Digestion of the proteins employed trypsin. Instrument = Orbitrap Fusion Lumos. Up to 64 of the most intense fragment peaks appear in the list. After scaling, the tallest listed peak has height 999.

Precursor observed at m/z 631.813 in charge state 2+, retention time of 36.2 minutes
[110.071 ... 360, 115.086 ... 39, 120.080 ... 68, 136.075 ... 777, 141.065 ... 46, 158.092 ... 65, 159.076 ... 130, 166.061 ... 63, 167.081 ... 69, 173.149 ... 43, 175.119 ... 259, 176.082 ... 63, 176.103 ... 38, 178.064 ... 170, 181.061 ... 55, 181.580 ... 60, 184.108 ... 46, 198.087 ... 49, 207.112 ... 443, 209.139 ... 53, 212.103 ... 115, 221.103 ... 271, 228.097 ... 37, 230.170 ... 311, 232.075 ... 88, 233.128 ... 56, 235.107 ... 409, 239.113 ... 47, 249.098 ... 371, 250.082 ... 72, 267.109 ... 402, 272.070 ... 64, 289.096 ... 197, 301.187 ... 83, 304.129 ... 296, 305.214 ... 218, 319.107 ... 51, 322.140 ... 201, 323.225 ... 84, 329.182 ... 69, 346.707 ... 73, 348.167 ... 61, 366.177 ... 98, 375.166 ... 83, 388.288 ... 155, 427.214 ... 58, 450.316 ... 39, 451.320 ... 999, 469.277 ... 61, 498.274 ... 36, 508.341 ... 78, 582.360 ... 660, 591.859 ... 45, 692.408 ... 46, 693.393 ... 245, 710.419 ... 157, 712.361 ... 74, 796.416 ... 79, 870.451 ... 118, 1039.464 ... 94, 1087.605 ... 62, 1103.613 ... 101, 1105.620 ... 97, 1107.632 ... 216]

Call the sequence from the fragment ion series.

With a charge of 2+, the precursor at m/z 631.813 amounts to 1261.611 Da as a neutral molecule.

y ladder as read from the C-terminus, with water plus a proton (19.018) as the base:
y1 451.320: +432.302 = K(+304.21)
y2 582.360: +131.040 = M
y3 710.419: +128.059 = Q
y4 870.451: +160.032 = C(+57.02)
From the last y ion to the intact peptide (MH+): 392.17 = a gap (residues unknown)

b ions: N-terminus first, starting mass one proton (1.007):
b2 235.107: +234.100 = a mass that would fit A + Y, or F + S, or H + P
b3 322.140: +87.033 = S

From b 322.140, y 870.451 and the neutral mass: 71.03 = A

From these steps alone: [234.100 Da]SAC[Carbamidomethyl]QMK[TMTpro].

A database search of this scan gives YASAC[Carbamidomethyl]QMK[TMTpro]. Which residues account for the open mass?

The gap of 234.100 is YA, calculated 234.100.
Its calculated mass is 1261.612 Da, and the precursor gives 1261.611.

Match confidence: firm
Annotation: 451.320 is y1; 136.075 is Y immonium; 582.360 is y2; 207.112 is a2; 235.107 is b2; 304.129 is b3-H2O; 693.393 is y3-NH3; 305.214 is intact tag; 322.140 is b3; 289.096 is int C[Carbamidomethyl]Q; 710.419 is y3; 159.076 is int AS; 870.451 is y4; 232.075 is int AC[Carbamidomethyl]; 375.166 is b4-H2O; 427.214 is y4-NH3(2+); 319.107 is int SAC[Carbamidomethyl]; 692.408 is y3-H2O; 141.065 is int AS-H2O